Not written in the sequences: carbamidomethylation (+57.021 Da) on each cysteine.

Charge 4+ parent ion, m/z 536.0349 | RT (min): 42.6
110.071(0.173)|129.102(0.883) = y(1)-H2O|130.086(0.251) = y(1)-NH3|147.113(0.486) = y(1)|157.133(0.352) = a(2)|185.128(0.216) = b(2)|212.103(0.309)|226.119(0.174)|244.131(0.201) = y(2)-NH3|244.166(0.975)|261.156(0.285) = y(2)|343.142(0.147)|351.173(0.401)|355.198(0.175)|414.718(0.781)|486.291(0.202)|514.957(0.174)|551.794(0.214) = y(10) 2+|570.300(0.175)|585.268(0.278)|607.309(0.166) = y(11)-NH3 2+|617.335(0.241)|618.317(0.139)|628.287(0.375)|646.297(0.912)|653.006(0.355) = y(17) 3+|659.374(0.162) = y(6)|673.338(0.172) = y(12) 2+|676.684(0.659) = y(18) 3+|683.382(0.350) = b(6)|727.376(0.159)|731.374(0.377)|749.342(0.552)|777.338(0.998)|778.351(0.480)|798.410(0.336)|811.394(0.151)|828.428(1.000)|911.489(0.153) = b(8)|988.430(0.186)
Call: IALRNDLDQAEDKADVLNK
Certainty: very high
Competing matches: nothing close
Chemical formula: C90H153N27O33; Calculated monoisotopic mass: 2140.1124 Da; Error: -0.9 ppm; Intensity explained: 33%; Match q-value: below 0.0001; Neutral mass: 2140.110 Da
Probable co-eluting peptide: MDRGVSMPNMLEPK (3+), giving 244.166 y(2), 486.291 y(4), 617.335 y(5), 646.297 b(6), 731.374 y(6), 777.338 b(7), 828.428 y(7), 988.430 b(9)

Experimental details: The study covers Homo sapiens and Mus musculus. Sample conditions: strain: C57BL/6; material: cerebellum; genotype: Sacs knockout; extract: whole tissue lysate (8 M urea); method: Orbitrap Exploris 480. Enzymatic digestion was performed using trypsin. Fragmentation type: HCD.